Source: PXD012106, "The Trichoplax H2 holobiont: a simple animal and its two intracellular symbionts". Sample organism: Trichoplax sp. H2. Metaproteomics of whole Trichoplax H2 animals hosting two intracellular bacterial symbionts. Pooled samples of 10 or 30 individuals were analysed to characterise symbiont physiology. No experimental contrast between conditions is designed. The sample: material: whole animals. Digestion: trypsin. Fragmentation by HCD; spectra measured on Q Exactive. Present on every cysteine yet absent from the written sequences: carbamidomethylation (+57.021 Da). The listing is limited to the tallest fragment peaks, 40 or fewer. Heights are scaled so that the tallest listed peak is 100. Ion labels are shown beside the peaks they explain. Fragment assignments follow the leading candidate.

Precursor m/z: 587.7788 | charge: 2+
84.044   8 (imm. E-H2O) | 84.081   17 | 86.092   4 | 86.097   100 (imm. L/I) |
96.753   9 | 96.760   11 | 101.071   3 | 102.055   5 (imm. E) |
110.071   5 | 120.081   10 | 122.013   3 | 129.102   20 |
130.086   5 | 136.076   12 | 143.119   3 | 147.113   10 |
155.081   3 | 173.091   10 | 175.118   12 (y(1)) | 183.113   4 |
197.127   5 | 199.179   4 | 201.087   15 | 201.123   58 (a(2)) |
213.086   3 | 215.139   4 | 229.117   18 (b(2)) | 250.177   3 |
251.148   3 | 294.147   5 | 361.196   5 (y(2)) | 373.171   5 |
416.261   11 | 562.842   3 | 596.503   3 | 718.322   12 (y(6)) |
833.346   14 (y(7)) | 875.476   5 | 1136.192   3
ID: LDIDGNGEWR, confident
Mods: none | Error: +1.4 ppm | Intensity explained: 54% | Bonds covered: 5 of 9 | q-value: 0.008 | Protein match: L-type lectin-like domain-containing protein (TRIADDRAFT_28425, B3S302) | Precursor neutral mass: 1173.543 Da